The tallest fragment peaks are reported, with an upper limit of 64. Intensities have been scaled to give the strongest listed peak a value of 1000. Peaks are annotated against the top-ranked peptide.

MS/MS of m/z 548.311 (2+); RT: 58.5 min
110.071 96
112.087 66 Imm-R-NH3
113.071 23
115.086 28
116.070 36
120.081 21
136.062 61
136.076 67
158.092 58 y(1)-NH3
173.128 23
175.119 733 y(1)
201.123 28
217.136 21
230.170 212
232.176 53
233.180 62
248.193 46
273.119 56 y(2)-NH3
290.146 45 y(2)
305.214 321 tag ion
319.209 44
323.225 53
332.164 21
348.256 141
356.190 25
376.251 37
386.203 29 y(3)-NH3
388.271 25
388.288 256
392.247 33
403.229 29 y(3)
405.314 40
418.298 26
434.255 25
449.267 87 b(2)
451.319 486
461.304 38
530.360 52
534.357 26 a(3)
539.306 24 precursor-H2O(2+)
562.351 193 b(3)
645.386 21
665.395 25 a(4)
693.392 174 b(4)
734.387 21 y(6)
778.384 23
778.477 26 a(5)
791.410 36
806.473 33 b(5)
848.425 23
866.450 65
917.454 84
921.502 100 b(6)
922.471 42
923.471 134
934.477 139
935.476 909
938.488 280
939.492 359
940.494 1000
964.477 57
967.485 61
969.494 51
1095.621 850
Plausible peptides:
* [TMTpro]-GSIMLDR, 99%
Theoretical neutral mass: 1094.6079 Da
Share of listed intensity explained: 25%
Bonds covered: 6 of 6
Stretches of unproven order: none

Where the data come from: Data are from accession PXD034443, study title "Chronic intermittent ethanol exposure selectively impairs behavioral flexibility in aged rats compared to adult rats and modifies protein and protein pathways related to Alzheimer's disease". The sample originates from Rattus norvegicus. Recorded for this sample: material: hippocampus; time: aged (70 weeks old at start); extract: phosphopeptide enrichment; tmt mix: ethanol gavage and water gavage rats; fraction: 4. The protease here was trypsin. Acquired on Q Exactive HF.